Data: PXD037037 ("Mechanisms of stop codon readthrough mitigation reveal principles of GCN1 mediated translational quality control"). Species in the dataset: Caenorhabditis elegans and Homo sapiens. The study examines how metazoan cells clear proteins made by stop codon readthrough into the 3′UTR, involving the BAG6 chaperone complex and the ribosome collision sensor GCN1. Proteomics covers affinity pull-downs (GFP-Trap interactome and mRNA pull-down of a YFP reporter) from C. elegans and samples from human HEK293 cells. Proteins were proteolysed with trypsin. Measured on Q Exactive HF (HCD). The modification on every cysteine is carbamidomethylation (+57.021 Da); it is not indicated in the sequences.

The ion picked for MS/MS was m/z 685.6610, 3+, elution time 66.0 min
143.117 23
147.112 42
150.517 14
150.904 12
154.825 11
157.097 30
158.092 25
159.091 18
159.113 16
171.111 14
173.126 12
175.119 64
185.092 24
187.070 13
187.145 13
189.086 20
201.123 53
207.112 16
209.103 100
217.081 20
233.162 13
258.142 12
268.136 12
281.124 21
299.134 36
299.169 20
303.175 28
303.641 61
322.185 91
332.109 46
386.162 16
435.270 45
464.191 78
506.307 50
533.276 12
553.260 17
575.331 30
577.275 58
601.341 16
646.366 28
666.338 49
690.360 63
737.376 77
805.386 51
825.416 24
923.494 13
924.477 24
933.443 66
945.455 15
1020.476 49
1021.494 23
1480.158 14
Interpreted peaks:
y1 +R 175.119
y3 +CQ[+0.9840] 464.191
y4 +L 577.275
y5 +L 690.360
y6 +D 805.386
y8 +GA 933.443
y9 +S 1020.476
b2 +AH 209.103
b3 +I 322.185
b4 +L 435.270
b5 +A 506.307
b6 +C 666.338
b7 +A 737.376
y1-NH3 158.092
b11-NH3(2+) 553.260
internal-PS-CO 157.097
internal-PS 185.092
internal-AD 187.070
internal-PSN-H2O 281.124
internal-PSN 299.134
Proposed peptides:
1) AHILACAPSNSGADLLCQ[+0.9840]R (confidence 99%)
Molecular formula: C84H139N27O29S2 | Mass error: -3.0 ppm | Explained intensity: 59% | Cleavages seen: 13 of 18 | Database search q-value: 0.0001 | From protein: Helicase MOV-10 (MOV10, Q9HCE1) | Residues: 548-566 | Order not fixed by the main ion series: A1-H2, P8-N10, G12-A13, C17-Q18